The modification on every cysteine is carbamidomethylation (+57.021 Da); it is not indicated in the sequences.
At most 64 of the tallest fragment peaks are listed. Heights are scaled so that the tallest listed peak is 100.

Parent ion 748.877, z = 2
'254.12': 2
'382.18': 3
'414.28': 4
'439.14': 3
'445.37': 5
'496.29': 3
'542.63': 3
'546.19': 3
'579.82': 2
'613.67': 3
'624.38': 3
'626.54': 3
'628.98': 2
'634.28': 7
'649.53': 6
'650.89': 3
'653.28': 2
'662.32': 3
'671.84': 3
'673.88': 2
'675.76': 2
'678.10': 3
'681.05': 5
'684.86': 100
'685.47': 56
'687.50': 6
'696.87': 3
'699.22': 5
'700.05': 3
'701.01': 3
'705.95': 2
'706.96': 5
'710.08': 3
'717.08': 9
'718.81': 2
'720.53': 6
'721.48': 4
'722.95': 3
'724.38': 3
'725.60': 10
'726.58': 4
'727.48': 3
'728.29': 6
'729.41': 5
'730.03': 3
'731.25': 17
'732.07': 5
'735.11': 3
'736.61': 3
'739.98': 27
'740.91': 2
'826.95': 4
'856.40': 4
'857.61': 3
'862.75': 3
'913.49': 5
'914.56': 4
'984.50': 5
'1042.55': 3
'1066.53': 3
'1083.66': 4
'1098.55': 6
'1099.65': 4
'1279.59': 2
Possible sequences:
* QAAGAGGAGGAGEQPVAK (99%)
Mods: none; Elemental formula: C61H101N21O23; Intensity explained: 42%; Cleavages seen: 7 of 17; Neutral mass: 1495.739 Da; Residues the ladder does not order: A2-A5, G10-A11, G12-Q14, P15-K18
Fragment matches: [(414.28, "y4"), (728.29, "y7"), (856.40, "y9"), (913.49, "y10"), (984.50, "y11"), (1098.55, "y13"), (684.86, "y17²⁺"), (254.12, "b3-NH3"), (382.18, "b5-NH3"), (439.14, "b6-NH3"), (496.29, "b7-NH3"), (1066.53, "b14-NH3"), (739.98, "precursor-H2O²⁺"), (914.56, "y10 13C"), (1099.65, "y13 13C")]

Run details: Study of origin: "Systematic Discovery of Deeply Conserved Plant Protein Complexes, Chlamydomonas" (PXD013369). Species: Chlamydomonas reinhardtii. Enzyme used for proteolysis: trypsin. MS2 resolution: low (0.5 m/z tolerance).